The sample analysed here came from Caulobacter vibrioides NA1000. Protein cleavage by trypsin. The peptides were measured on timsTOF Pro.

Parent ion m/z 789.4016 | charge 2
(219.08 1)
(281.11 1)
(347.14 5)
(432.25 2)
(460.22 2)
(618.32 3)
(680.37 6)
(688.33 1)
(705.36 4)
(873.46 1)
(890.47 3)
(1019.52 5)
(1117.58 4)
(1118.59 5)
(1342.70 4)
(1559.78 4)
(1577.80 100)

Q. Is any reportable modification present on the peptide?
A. Yes. On the peptide: carbamidomethylation on K7.

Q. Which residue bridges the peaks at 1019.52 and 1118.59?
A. Measured gap 99.07 versus residue mass 99.07: a match to valine (V).

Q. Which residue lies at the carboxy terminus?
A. Arginine, i.e. R.

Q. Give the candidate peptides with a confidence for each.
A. SMQIVEK(+57.02)SGEGLSR
P(correct): 0.90
Competing matches: none

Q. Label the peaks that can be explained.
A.
219.08	b2
347.14	b3
432.25	y4
460.22	b4
618.32	y6
680.37	y12++
688.33	b6
705.36	y7
873.46	b7
890.47	y8
1019.52	y9
1118.59	y10
1342.70	y12-NH3
1577.80	precursor

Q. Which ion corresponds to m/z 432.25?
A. The m/z 432.25 peak is y4, meaning the last 4 residues (GLSR), charge 1+.

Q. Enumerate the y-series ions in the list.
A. y4, y6, y7, y8, y9, y10 and y12.

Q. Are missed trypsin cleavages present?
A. None were missed.